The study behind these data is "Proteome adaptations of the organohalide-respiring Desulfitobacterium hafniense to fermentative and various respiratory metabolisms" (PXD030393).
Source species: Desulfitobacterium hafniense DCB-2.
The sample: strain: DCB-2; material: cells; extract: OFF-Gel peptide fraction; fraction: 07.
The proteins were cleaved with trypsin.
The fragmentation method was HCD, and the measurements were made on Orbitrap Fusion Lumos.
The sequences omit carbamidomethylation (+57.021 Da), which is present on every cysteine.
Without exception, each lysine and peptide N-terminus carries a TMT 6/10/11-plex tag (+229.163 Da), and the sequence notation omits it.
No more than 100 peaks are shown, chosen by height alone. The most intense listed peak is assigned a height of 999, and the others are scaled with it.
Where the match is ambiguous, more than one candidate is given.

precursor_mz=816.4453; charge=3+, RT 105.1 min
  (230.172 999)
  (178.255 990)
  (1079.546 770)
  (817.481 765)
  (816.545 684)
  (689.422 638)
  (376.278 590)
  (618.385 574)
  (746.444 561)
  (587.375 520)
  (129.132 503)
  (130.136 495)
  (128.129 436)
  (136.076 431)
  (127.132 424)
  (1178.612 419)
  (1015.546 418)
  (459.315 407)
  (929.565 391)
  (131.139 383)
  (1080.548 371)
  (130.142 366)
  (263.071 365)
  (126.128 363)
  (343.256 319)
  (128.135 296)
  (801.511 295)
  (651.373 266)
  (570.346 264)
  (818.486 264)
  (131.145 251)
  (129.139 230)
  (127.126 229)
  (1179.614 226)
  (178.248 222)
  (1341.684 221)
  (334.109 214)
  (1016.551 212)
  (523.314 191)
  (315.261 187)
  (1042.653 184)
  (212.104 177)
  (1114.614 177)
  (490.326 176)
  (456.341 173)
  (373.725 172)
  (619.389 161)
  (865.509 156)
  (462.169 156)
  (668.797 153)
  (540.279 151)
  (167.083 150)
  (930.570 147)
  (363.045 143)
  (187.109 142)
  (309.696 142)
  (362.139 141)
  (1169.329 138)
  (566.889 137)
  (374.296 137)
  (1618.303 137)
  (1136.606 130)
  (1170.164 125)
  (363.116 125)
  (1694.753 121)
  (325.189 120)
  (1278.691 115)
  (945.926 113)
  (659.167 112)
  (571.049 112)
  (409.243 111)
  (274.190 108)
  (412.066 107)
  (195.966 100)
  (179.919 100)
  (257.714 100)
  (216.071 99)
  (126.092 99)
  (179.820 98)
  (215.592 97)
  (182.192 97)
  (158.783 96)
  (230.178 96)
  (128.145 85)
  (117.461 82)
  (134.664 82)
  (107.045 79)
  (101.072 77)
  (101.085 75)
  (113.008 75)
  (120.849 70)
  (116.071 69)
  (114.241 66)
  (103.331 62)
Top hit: LFQAGAM[+15.9949]DVYIQTIQM[+15.9949]K 99%
Mods: oxidation on M7 and oxidation on M16; Theoretical neutral mass: 2446.3006 Da; Precursor mass error: +5.5 ppm; Protein: Pyridinium-3,5-bisthiocarboxylic acid mononucleotide nickel insertion protein (larC, B8G2K7); Protein positions: 274-290; Organism: Desulfitobacterium hafniense; Residues whose order the peaks leave open: A6-D8, I11-Q12, T13-I14
Fragment matches:
101.072	imm(Q)
126.128	reporter ion
127.126	reporter ion
127.132	reporter ion
128.129	reporter ion
128.135	reporter ion
129.132	reporter ion
129.139	reporter ion
130.136	reporter ion
130.142	reporter ion
131.139	reporter ion
131.145	reporter ion
136.076	imm(Y)
230.172	cleaved tag
315.261	a1
334.109	int AM[+15.9949]D
343.256	b1
362.139	int M[+15.9949]DV
376.278	y1
459.315	y2-CH4SO
490.326	b2
523.314	y2
587.375	y3-CH4SO
618.385	b3
619.389	b3 M+1
651.373	y3
689.422	b4
746.444	b5
801.511	y5-CH4SO
865.509	y5
929.565	y6-CH4SO
930.570	y6-CH4SO M+1
1015.546	b8-CH4SO
1016.551	b8-CH4SO M+1
1042.653	y7-CH4SO
1079.546	b8
1080.548	b8 M+1
1114.614	b9-CH4SO
1178.612	b9
1179.614	b9 M+1
1341.684	b10